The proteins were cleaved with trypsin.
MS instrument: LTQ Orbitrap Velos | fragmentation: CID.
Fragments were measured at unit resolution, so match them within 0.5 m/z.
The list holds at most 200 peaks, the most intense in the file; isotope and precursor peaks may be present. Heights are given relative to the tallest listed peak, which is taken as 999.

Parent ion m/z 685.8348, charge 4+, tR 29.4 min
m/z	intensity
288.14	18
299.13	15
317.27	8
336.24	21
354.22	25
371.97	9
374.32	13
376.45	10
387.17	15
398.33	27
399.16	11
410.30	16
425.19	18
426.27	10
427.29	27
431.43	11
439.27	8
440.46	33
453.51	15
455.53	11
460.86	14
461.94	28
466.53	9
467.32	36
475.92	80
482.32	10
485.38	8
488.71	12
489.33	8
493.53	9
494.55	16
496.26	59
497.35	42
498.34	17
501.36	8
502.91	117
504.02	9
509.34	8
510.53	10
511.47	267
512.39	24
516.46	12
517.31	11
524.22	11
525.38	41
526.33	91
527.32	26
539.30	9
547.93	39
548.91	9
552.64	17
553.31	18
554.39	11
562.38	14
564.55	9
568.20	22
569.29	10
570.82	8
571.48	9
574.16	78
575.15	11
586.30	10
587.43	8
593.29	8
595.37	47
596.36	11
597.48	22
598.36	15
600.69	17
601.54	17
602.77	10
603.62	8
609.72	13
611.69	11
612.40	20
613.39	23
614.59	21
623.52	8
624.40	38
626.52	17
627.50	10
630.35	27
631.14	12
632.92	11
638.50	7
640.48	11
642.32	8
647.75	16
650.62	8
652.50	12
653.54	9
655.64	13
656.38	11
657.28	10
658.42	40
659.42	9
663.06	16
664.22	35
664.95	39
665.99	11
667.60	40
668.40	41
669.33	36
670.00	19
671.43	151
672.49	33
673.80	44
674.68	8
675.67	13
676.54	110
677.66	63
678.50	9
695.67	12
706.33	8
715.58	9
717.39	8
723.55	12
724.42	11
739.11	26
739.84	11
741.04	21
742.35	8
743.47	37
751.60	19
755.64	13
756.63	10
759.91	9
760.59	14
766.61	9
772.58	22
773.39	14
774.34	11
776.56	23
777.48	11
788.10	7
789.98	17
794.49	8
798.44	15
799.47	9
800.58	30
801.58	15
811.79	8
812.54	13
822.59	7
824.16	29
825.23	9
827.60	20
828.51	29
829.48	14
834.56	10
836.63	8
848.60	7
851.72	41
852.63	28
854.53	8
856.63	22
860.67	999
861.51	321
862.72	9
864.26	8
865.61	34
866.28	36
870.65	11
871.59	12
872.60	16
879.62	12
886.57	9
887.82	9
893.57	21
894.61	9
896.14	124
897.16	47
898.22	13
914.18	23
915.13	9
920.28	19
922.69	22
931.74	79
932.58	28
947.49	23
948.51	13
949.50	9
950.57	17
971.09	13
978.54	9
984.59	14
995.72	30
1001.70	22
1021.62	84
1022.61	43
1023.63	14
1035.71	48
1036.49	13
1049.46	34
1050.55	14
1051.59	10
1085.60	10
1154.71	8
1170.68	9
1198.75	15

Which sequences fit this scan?
KVAQVPQQAAPAAEEQM[+15.9949]M[+15.9949]EPAENLK
Est. probability: 99%

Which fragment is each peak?
m/z 427.29: b4
m/z 475.92: b9²⁺
m/z 511.47: b10²⁺
m/z 526.33: b5
m/z 527.32: b5 13C
m/z 671.43: y6
m/z 672.49: y6 13C
m/z 676.54: y11²⁺
m/z 741.04: y12²⁺
m/z 776.56: y13²⁺
m/z 860.67: y15²⁺
m/z 896.14: y16²⁺
m/z 947.49: y8
m/z 948.51: y8 13C
m/z 1021.62: b10
m/z 1022.61: b10 13C

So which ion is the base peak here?
The ion at m/z 860.67 is y15²⁺, corresponding to the last 15 residues (PAAEEQMMEPAENLK), charge 2+.

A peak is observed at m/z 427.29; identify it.
The peak at m/z 427.29 is b4: the first 4 residues (KVAQ), charge 1+.

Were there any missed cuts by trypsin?
Yes: after K1 (1 in all).